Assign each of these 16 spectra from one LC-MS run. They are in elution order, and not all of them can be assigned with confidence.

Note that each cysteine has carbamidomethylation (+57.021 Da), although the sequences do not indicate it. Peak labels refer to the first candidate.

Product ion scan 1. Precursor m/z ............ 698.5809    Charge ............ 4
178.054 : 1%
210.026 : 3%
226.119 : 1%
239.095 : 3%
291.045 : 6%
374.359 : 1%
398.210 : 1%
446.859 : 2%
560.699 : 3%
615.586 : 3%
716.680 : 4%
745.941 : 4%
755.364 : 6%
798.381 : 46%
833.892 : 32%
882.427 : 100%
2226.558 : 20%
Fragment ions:
| m/z | ion |
|---|---|
| 798.381 | y14++ |
| 833.892 | y15++ |
| 882.427 | y16++ |
| 398.210 | b5+ |
| 226.119 | QP internal |
Best candidate: TAPGAPGSSSSQPASGGEGEPQEEKHRR
Chance of being right: 0.60
Runners-up: none of these, probability 0.40

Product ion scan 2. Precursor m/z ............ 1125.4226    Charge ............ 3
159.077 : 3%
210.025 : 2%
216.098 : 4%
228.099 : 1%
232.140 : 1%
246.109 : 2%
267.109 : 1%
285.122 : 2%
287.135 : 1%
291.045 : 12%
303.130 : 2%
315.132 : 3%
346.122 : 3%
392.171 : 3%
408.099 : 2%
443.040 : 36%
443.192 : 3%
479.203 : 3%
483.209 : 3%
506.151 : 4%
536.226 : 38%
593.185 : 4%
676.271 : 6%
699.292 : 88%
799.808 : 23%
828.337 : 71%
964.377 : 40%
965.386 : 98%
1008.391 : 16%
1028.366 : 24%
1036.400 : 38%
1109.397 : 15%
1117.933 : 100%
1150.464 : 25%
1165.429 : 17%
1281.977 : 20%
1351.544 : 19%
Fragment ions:
| m/z | ion |
|---|---|
| 232.140 | y2+ |
| 392.171 | y3+ |
| 479.203 | y4+ |
| 536.226 | y5+ |
| 699.292 | y6+ |
| 828.337 | y7+ |
| 965.386 | y8+ |
| 1150.464 | y10+ |
| 1351.544 | y12+ |
| 676.271 | y12++ |
| 799.808 | y14++ |
| 964.377 | y18++ |
| 1036.400 | y20++ |
| 1117.933 | y21++ |
| 159.077 | b2+ |
| 246.109 | b3+ |
| 1281.977 | y24-NH3++ |
| 228.099 | b3-H2O+ |
| 315.132 | b4-H2O+ |
| 443.192 | b5-H2O+ |
| 216.098 | SQ internal |
| 267.109 | HE internal |
| 285.122 | SSQ-H2O internal |
| 303.130 | SSQ internal |
| 408.099 | SCC internal |
| 506.151 | CCGQ internal |
Best candidate: TGSSQSSCCGQYGSGGSQSCSNGQHEYGSCGR
Chance of being right: 0.90
Modifications: only the fixed ones; Molecular formula: C126H192N46O56S4; Taxon: Homo sapiens; Residues the ladder does not order: T1-G2, S4-Q11, G13-S14, G15-Q18, S19-C20, S21-N22, G23-Q24, G31-R32

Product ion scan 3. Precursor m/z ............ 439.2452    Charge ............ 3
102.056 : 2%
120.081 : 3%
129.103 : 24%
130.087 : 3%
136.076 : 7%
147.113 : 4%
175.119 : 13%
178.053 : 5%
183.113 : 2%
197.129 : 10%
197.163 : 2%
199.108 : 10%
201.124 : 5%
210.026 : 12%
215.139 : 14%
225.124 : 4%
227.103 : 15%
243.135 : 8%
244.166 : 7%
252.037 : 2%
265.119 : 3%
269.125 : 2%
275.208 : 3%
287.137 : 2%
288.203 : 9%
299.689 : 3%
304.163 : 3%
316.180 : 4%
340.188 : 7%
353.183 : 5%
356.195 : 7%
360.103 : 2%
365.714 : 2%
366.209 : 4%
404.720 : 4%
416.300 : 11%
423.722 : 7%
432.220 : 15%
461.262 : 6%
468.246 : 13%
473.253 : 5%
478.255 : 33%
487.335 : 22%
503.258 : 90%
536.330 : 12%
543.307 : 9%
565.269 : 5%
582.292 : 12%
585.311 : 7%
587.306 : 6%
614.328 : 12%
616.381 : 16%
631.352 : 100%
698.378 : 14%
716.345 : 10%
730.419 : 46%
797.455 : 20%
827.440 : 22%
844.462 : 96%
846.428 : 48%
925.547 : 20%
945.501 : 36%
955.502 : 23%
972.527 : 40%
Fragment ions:
| m/z | ion |
|---|---|
| 175.119 | y1+ |
| 288.203 | y2+ |
| 416.300 | y3+ |
| 487.335 | y4+ |
| 616.381 | y5+ |
| 366.209 | y6++ |
| 846.428 | y7+ |
| 423.722 | y7++ |
| 945.501 | y8+ |
| 473.253 | y8++ |
| 299.689 | y5-H2O++ |
| 585.311 | y10-H2O++ |
| 102.056 | imm(E) |
Best candidate: KLEVDDEAKLR
Chance of being right: 0.99
Modifications: none; Molecular formula: C56H98N16O20; Taxon: Chlamydomonas reinhardtii; Residues the ladder does not order: K1-E3

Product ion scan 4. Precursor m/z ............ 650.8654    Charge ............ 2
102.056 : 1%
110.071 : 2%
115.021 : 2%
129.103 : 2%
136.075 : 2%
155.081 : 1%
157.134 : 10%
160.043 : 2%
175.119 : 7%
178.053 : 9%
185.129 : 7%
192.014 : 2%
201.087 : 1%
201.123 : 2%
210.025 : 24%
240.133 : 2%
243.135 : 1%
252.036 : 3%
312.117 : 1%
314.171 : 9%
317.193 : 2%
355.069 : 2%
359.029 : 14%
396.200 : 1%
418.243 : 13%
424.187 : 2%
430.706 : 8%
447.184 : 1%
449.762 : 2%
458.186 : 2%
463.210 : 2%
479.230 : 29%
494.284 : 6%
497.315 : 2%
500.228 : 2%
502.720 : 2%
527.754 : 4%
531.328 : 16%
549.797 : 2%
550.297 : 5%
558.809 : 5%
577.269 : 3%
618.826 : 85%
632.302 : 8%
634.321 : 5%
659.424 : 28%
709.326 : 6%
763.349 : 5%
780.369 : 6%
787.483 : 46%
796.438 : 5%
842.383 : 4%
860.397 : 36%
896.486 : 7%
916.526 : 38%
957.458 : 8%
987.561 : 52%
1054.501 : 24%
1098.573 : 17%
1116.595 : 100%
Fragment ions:
| m/z | ion |
|---|---|
| 175.119 | y1+ |
| 317.193 | y3+ |
| 418.243 | y4+ |
| 531.328 | y5+ |
| 659.424 | y6+ |
| 787.483 | y7+ |
| 916.526 | y8+ |
| 987.561 | y9+ |
| 494.284 | y9++ |
| 1116.595 | y10+ |
| 558.809 | y10++ |
| 185.129 | b2+ |
| 314.171 | b3+ |
| 449.762 | y8-H2O++ |
| 549.797 | y10-H2O++ |
| 550.297 | y10-NH3++ |
| 157.134 | a2+ |
| 201.087 | EA internal |
| 243.135 | IE internal |
| 102.056 | imm(E) |
Best candidate: AIEAEQKLTAAR
Chance of being right: 0.99
Modifications: none; Molecular formula: C55H97N17O19; Taxon: Chlamydomonas reinhardtii; Residues the ladder does not order: A1-I2

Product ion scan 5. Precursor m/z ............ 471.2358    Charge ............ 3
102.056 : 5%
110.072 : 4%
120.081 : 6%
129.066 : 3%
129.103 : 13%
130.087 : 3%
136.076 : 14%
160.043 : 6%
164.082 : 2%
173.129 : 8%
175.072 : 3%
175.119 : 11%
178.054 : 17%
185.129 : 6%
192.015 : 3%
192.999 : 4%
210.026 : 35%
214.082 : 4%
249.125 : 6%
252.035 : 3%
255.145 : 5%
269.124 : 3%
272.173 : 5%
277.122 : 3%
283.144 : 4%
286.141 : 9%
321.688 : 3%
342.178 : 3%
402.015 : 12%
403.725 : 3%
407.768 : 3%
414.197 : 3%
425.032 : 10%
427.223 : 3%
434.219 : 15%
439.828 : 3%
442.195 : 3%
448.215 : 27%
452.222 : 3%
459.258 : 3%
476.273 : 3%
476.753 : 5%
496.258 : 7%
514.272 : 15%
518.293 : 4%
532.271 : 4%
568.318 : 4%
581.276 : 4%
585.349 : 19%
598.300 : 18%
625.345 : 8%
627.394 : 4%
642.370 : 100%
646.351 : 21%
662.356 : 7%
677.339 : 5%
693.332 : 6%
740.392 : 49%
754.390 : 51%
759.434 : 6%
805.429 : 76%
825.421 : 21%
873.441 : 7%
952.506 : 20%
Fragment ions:
| m/z | ion |
|---|---|
| 585.349 | y5+ |
| 642.370 | y6+ |
| 321.688 | y6++ |
| 805.429 | y7+ |
| 952.506 | y8+ |
| 476.753 | y8++ |
| 175.072 | b2+ |
| 129.103 | y1-H2O+ |
| 130.087 | y1-NH3+ |
| 568.318 | y5-NH3+ |
| 625.345 | y6-NH3+ |
| 532.271 | y9-H2O++ |
| 214.082 | b3-H2O+ |
| 442.195 | b5-H2O+ |
| 269.124 | GPN internal |
| 286.141 | GVE internal |
| 102.056 | imm(E) |
| 120.081 | imm(F) |
| 136.076 | imm(Y) |
Best candidate: SSGVEFYGPNRAK
Chance of being right: 0.90
Modifications: none; Molecular formula: C62H94N18O20; Residues the ladder does not order: G3-E5, P9-K13

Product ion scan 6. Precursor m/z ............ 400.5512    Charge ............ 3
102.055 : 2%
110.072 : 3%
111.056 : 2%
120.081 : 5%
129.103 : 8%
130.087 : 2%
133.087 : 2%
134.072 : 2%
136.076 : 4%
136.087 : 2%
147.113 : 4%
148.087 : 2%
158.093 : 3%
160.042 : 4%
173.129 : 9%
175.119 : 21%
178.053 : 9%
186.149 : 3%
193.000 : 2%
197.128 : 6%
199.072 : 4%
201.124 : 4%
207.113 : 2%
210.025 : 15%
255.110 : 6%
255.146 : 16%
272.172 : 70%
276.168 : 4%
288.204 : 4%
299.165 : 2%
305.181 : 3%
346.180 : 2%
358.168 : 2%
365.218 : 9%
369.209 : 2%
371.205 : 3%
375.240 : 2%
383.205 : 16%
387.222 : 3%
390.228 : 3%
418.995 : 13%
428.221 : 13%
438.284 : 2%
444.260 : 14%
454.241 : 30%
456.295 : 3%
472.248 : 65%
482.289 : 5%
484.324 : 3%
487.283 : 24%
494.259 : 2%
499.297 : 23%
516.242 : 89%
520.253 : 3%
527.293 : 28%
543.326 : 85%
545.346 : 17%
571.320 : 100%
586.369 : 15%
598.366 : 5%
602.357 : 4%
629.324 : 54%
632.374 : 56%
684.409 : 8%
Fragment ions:
| m/z | ion |
|---|---|
| 175.119 | y1+ |
| 272.172 | y2+ |
| 516.242 | y4+ |
| 629.324 | y5+ |
| 371.205 | b3+ |
| 472.248 | b4+ |
| 571.320 | b5+ |
| 684.409 | b6+ |
| 158.093 | y1-NH3+ |
| 255.146 | y2-NH3+ |
| 383.205 | y3-H2O+ |
| 255.110 | b2-NH3+ |
| 454.241 | b4-H2O+ |
| 444.260 | a4+ |
| 543.326 | a5+ |
| 173.129 | VT-CO internal |
| 201.124 | VT internal |
| 456.295 | RVTV internal |
| 102.055 | imm(E) |
Best candidate: DRVTVLDEPR
Chance of being right: 0.99
Modifications: none; Molecular formula: C50H86N16O18; Taxon: Chlamydomonas reinhardtii; Residues the ladder does not order: D1-V3, D7-E8

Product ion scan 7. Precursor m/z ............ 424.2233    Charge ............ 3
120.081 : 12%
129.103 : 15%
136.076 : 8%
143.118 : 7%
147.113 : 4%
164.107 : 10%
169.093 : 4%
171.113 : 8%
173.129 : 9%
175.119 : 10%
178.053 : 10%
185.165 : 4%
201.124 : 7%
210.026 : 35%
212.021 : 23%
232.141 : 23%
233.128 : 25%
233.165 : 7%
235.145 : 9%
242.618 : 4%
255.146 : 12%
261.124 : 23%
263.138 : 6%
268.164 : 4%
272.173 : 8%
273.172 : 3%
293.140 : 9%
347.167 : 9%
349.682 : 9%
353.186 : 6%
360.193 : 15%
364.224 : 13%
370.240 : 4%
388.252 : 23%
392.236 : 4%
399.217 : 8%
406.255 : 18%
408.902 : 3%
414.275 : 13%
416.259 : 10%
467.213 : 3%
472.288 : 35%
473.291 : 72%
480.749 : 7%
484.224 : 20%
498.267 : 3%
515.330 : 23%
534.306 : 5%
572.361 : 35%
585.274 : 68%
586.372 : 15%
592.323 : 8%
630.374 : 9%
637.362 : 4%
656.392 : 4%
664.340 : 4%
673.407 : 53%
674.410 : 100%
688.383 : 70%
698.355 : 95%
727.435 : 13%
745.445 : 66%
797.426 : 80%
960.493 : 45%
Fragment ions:
| m/z | ion |
|---|---|
| 175.119 | y1+ |
| 232.141 | y2+ |
| 347.167 | y3+ |
| 484.224 | y4+ |
| 242.618 | y4++ |
| 585.274 | y5+ |
| 293.140 | y5++ |
| 698.355 | y6+ |
| 349.682 | y6++ |
| 797.426 | y7+ |
| 399.217 | y7++ |
| 960.493 | y8+ |
| 480.749 | y8++ |
| 353.186 | y9+++ |
| 360.193 | VPY internal |
| 136.076 | imm(Y) |
Best candidate: GGVPYVITHDGR
Chance of being right: 0.99
Modifications: none; Molecular formula: C56H87N17O17; Taxon: Chlamydomonas reinhardtii; Residues the ladder does not order: G1-V3

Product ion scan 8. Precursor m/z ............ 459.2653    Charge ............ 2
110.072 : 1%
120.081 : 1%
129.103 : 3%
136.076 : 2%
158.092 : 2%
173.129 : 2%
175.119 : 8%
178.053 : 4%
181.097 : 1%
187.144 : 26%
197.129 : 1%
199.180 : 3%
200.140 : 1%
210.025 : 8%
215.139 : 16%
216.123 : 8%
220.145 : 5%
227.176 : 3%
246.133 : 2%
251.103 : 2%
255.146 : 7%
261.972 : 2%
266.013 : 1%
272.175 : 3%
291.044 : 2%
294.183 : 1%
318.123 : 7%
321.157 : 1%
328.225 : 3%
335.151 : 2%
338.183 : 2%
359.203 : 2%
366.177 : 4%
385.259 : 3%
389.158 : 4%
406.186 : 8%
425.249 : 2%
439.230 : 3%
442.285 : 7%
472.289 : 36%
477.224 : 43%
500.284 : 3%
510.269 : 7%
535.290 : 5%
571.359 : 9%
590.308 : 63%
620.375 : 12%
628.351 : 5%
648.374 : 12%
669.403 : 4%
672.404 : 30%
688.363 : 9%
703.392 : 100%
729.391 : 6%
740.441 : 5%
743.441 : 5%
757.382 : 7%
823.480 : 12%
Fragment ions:
| m/z | ion |
|---|---|
| 175.119 | y1+ |
| 335.151 | y2+ |
| 406.186 | y3+ |
| 477.224 | y4+ |
| 590.308 | y5+ |
| 703.392 | y6+ |
| 215.139 | b2+ |
| 328.225 | b3+ |
| 158.092 | y1-NH3+ |
| 318.123 | y2-NH3+ |
| 389.158 | y3-NH3+ |
| 197.129 | b2-H2O+ |
| 187.144 | a2+ |
| 199.180 | LL-CO internal |
| 227.176 | LL internal |
Best candidate: TLLLAACR
Chance of being right: 0.99
Modifications: only the fixed ones; Molecular formula: C39H72N12O11S; Taxon: Chlamydomonas reinhardtii; Residues the ladder does not order: T1-L2

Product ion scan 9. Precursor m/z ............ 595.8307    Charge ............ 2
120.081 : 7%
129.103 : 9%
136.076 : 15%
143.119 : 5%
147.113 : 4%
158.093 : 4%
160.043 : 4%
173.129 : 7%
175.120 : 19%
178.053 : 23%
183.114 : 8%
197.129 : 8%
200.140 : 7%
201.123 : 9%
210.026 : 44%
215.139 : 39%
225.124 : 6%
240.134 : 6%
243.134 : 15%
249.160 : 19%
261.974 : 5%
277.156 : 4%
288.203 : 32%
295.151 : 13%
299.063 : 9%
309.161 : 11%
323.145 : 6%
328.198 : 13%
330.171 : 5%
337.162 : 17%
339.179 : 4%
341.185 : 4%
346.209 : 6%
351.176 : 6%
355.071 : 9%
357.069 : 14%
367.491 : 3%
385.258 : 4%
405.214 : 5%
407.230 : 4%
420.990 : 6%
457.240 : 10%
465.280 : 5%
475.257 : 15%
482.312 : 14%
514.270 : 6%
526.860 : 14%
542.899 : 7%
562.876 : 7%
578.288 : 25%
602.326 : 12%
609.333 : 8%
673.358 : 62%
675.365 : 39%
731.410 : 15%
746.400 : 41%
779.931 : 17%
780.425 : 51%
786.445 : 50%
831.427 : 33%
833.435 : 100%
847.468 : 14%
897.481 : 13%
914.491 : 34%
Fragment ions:
| m/z | ion |
|---|---|
| 175.120 | y1+ |
| 288.203 | y2+ |
| 602.326 | y5+ |
| 673.358 | y6+ |
| 786.445 | y7+ |
| 914.491 | y8+ |
| 277.156 | b2+ |
| 405.214 | b3+ |
| 158.093 | y1-NH3+ |
| 514.270 | y4-NH3+ |
| 897.481 | y8-NH3+ |
| 249.160 | a2+ |
| 136.076 | imm(Y) |
Best candidate: YLQLAAQDIR
Chance of being right: 0.99
Modifications: none; Molecular formula: C53H87N15O16; Taxon: Chlamydomonas reinhardtii; Residues the ladder does not order: Y1-L2, A6-D8
Likely interfering peptide: ELLSASLEQAK (2+), giving y1+ 147.113, b2+ 243.134, y3+ 346.209, y6+ 675.365, y7+ 746.400, y8+ 833.435

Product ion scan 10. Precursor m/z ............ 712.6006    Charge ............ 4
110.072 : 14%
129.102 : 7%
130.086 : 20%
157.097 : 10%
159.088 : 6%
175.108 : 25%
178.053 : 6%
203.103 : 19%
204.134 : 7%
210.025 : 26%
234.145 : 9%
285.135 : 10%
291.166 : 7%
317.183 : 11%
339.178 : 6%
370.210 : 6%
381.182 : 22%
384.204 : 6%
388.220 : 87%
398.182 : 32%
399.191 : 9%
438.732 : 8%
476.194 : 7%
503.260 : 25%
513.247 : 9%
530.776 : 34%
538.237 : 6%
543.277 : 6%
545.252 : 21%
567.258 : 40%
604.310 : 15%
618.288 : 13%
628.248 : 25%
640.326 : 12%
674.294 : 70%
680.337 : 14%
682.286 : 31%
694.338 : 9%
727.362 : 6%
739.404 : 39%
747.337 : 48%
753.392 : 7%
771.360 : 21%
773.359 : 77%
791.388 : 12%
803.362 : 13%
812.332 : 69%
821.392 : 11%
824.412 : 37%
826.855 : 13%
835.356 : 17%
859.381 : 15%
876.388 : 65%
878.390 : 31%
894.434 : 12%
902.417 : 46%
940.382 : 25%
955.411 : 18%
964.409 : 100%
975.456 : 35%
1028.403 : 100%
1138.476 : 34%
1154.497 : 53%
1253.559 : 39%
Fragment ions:
| m/z | ion |
|---|---|
| 204.134 | y2+ |
| 291.166 | y3+ |
| 388.220 | y4+ |
| 771.360 | y15++ |
| 894.434 | y17++ |
| 824.412 | b8+ |
| 530.776 | b10++ |
| 604.310 | b11++ |
| 753.392 | b15++ |
| 129.102 | y1-H2O+ |
| 130.086 | y1-NH3+ |
| 370.210 | y4-H2O+ |
| 747.337 | y7-NH3+ |
| 1253.559 | y11-H2O+ |
| 157.097 | a2+ |
| 384.204 | VHF internal |
| 640.326 | PVKAED internal |
| 110.072 | imm(H) |
Best candidate: (+42.01)-AAPVKAEDVHFVGAAAQQHNNFDPSGK
Chance of being right: 0.90
Modifications: acetylation on the N-terminus; Molecular formula: C125H187N37O40; Taxon: Chlamydomonas reinhardtii; Residues the ladder does not order: A1-D8, V9-H10, G13-A15, A16-D23, G26-K27

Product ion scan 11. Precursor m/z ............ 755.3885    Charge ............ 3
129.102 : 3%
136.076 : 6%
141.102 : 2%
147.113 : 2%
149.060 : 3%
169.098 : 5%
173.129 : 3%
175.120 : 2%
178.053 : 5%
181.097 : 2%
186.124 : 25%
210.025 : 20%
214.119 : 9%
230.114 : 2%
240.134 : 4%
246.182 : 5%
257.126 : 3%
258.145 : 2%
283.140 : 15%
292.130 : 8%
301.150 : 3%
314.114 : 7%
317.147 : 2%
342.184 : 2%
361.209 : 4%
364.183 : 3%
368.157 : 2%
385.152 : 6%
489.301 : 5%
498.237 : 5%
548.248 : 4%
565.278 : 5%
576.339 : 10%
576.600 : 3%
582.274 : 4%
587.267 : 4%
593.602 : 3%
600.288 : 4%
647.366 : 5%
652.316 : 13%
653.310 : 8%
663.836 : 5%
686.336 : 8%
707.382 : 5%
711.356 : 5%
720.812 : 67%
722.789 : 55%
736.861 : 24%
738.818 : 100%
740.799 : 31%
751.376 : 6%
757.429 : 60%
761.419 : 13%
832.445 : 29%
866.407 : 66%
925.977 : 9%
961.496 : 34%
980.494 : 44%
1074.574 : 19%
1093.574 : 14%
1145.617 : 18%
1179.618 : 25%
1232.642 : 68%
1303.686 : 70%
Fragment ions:
| m/z | ion |
|---|---|
| 147.113 | y1+ |
| 246.182 | y2+ |
| 361.209 | y3+ |
| 489.301 | y4+ |
| 576.339 | y5+ |
| 647.366 | y6+ |
| 761.419 | y7+ |
| 832.445 | y8+ |
| 961.496 | y9+ |
| 1074.574 | y10+ |
| 1145.617 | y11+ |
| 1232.642 | y12+ |
| 925.977 | y17++ |
| 214.119 | b2+ |
| 301.150 | b3+ |
| 1303.686 | b12+ |
| 129.102 | y1-H2O+ |
| 707.382 | y14-H2O++ |
| 283.140 | b3-H2O+ |
| 186.124 | a2+ |
| 230.114 | ASA internal |
| 257.126 | ANA internal |
| 548.248 | YQQQ internal |
| 136.076 | imm(Y) |
Best candidate: NVSIYQQQASALEANASKDVK
Chance of being right: 0.99
Modifications: none; Molecular formula: C96H158N28O35; Residues the ladder does not order: N1-V2, Y5-A9
Likely interfering peptide: VSAASLLDVSTTTDK (2+), giving b3+ 258.145, y6+ 652.316, y8+ 866.407, y11+ 1179.618

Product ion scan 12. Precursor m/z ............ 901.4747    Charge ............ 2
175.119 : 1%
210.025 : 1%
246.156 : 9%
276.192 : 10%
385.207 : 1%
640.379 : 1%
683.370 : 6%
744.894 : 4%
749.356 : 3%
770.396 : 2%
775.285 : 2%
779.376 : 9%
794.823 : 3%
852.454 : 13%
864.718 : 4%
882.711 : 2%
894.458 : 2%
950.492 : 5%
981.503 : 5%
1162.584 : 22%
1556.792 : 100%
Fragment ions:
| m/z | ion |
|---|---|
| 175.119 | y1+ |
| 246.156 | y2+ |
| 950.492 | y8+ |
| 1162.584 | y10+ |
| 744.894 | y13++ |
| 385.207 | b4+ |
| 640.379 | b6+ |
| 852.454 | b8+ |
| 981.503 | b9+ |
| 1556.792 | b14+ |
| 770.396 | b14-NH3++ |
Best candidate: ALEAVRPDELVTFDAR
Chance of being right: 0.90
Modifications: none; Molecular formula: C79H128N22O26; Taxon: Chlamydomonas reinhardtii; Residues the ladder does not order: A1-E3, V5-R6, P7-D8, L10-D14

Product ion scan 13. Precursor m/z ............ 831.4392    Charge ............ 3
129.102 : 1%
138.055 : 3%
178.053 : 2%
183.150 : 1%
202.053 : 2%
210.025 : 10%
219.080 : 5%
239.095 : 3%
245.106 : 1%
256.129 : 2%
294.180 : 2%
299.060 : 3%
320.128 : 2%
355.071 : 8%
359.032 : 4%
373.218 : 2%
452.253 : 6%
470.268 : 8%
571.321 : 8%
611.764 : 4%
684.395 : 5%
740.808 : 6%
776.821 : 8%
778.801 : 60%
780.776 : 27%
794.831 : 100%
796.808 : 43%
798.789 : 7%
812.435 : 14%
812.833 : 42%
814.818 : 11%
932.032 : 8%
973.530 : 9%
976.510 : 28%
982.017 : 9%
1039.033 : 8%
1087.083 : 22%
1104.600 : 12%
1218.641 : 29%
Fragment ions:
| m/z | ion |
|---|---|
| 373.218 | y3+ |
| 470.268 | y4+ |
| 571.321 | y5+ |
| 684.395 | y6+ |
| 976.510 | y8+ |
| 1104.600 | y9+ |
| 1218.641 | y10+ |
| 982.017 | y18++ |
| 1087.083 | y20++ |
| 219.080 | b2+ |
| 320.128 | b3+ |
| 452.253 | y4-H2O+ |
| 973.530 | y18-NH3++ |
| 256.129 | b3-CH4SO+ |
Best candidate: AM(+15.99)TPLTGTVATTLNKYEITPTPR
Chance of being right: 0.90
Modifications: oxidation on M2; Molecular formula: C109H182N28O36S; Taxon: Chlamydomonas reinhardtii; Residues the ladder does not order: A1-M2, P4-L5, T6-L13, Y16-E17, T21-R23

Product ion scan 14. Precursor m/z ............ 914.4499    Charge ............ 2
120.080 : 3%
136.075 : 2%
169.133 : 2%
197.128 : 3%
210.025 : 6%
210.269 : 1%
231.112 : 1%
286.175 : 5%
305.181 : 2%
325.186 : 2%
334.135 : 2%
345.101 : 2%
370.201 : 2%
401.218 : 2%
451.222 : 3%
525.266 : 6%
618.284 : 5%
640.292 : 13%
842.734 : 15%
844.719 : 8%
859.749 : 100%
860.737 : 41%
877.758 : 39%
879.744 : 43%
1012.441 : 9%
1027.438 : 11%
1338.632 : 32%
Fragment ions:
| m/z | ion |
|---|---|
| 305.181 | y3+ |
| 525.266 | y5+ |
| 640.292 | y6+ |
| 1338.632 | y12+ |
| 451.222 | y4-NH3+ |
| 401.218 | b4-H2O+ |
| 120.080 | imm(F) |
| 136.075 | imm(Y) |
Best candidate: GLFTAPTLCNLDGYTGK
Chance of being right: 0.90
Modifications: only the fixed ones; Molecular formula: C81H126N20O26S; Taxon: Chlamydomonas reinhardtii; Residues the ladder does not order: G1-A5, P6-L11, G13-Y14, T15-K17

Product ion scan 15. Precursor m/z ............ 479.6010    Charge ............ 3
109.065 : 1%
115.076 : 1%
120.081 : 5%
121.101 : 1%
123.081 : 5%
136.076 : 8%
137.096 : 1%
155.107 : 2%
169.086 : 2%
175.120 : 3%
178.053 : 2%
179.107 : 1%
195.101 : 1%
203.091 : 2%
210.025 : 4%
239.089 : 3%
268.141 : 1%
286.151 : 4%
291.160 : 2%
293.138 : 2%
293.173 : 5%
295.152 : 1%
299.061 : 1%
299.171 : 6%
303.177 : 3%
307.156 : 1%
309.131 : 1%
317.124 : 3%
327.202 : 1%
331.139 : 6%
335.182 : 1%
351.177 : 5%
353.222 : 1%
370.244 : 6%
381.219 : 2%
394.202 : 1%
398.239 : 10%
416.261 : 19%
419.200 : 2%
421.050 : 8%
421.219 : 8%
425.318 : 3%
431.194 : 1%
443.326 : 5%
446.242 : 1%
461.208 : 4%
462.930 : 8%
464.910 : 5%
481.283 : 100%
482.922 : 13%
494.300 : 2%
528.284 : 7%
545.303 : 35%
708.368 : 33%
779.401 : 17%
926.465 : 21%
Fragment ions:
| m/z | ion |
|---|---|
| 175.120 | y1+ |
| 303.177 | y2+ |
| 416.261 | y3+ |
| 545.303 | y4+ |
| 708.368 | y5+ |
| 779.401 | y6+ |
| 926.465 | y7+ |
| 299.171 | b3+ |
| 398.239 | b4+ |
| 286.151 | y2-NH3+ |
| 494.300 | b5-NH3+ |
| 370.244 | a4+ |
| 327.202 | NVL internal |
| 120.081 | imm(F) |
| 136.076 | imm(Y) |
Best candidate: LANVLFAYELQR
Chance of being right: 0.99
Modifications: none; Molecular formula: C67H105N17O18; Taxon: Chlamydomonas reinhardtii; Residues the ladder does not order: L1-N3

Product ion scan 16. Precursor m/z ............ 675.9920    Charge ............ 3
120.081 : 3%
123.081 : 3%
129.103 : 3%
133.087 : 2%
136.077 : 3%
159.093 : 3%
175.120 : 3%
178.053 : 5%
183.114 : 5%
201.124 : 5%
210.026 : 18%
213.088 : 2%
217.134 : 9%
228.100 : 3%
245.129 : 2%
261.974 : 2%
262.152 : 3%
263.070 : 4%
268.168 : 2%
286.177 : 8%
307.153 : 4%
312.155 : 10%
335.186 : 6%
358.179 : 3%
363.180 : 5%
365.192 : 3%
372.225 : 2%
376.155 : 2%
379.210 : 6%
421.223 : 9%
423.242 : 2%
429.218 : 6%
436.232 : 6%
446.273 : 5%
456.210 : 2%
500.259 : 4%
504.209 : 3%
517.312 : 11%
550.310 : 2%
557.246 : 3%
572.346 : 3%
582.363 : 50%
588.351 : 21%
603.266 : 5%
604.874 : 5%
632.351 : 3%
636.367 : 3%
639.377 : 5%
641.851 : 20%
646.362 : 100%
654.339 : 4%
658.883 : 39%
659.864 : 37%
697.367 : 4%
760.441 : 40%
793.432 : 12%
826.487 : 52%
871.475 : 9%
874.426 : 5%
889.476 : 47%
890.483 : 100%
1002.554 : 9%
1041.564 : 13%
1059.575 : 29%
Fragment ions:
| m/z | ion |
|---|---|
| 646.362 | y6+ |
| 793.432 | y7+ |
| 890.483 | y8+ |
| 201.124 | b2+ |
| 874.426 | b8+ |
| 129.103 | y1-H2O+ |
| 372.225 | y4-CH4SO+ |
| 582.363 | y6-CH4SO+ |
| 826.487 | y8-CH4SO+ |
| 183.114 | b2-H2O+ |
| 312.155 | b3-H2O+ |
| 358.179 | PLM(+15.99) internal |
| 376.155 | LDM(+15.99) internal |
| 429.218 | PLM(+15.99)A internal |
| 504.209 | TEWS internal |
| 120.081 | imm(F) |
| 159.093 | imm(W) |
Best candidate: VTEWSSALDM(+15.99)PFPLM(+15.99)AAK
Chance of being right: 0.90
Modifications: oxidation on M10 and oxidation on M15; Molecular formula: C91H140N20O28S2; Taxon: Chlamydomonas reinhardtii; Residues the ladder does not order: V1-T2, E3-L8, D9-M10, P13-K18

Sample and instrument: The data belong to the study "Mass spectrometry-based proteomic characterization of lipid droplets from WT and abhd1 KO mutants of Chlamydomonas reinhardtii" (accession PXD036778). The sample was prepared from Chlamydomonas reinhardtii. Lipid droplets were isolated from nitrogen-starved Chlamydomonas reinhardtii wild type and two abhd1 insertional knockout mutants. Label-free proteomics compares the LD protein composition between the mutants and wild type, with three replicates each. Conditions of this sample: material: isolated lipid droplets; treatment: nitrogen starvation; genotype: abhd1-1 knockout. For digestion, trypsin was used. The spectra were recorded on Q Exactive HF.